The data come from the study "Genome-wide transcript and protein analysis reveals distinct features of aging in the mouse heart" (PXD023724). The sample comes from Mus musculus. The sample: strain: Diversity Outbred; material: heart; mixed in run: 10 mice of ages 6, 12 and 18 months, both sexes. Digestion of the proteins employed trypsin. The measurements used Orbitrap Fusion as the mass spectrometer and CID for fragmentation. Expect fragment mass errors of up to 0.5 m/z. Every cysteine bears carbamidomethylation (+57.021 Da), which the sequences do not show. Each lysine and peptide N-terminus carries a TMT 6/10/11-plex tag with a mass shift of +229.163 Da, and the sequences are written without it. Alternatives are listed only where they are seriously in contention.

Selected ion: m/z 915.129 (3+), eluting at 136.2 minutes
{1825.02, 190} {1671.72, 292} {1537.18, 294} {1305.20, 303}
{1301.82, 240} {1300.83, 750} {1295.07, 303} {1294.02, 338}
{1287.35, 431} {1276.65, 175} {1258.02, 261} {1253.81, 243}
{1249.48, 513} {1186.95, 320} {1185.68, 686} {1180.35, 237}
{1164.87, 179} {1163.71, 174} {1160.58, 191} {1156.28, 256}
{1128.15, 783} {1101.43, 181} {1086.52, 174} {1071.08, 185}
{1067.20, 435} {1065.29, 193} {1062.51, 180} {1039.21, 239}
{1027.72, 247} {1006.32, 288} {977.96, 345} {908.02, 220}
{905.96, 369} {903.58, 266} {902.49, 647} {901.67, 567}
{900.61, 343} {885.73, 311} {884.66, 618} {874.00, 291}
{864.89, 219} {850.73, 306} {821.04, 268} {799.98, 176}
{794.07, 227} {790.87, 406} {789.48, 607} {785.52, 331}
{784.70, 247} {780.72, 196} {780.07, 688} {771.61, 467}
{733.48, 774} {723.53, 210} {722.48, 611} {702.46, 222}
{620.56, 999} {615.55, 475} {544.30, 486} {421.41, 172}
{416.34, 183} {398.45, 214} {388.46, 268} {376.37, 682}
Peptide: WQASSLPADDLCTENAIMLK + a sodium ion in place of a proton (+21.982 Da) (site open) (prob. 90%)
From protein: Cytoplasmic dynein 1 heavy chain 1 (Dync1h1, Q9JHU4)
Peak labels:
376.37  y1 +K
620.56  y3 +ML
733.48  y4 +I
722.48  y10 2+
780.07  y11 2+ +D
977.96  y15 2+
1065.29  y17 2+ +SS
1164.87  y19 2+ +QA
416.34  b1 +W
544.30  b2 +Q
615.55  b3 +A
702.46  b4 +S
789.48  b5 +S
902.49  b6 +L
1185.68  b9 +PAD
1300.83  b10 +D
1006.32  b16 2+
1062.51  b17 2+ +I
1128.15  b18 2+ +M
900.61  y6-H2O
1825.02  y14-NH3
388.46  a1
903.58  b6 isotope
1301.82  b10 isotope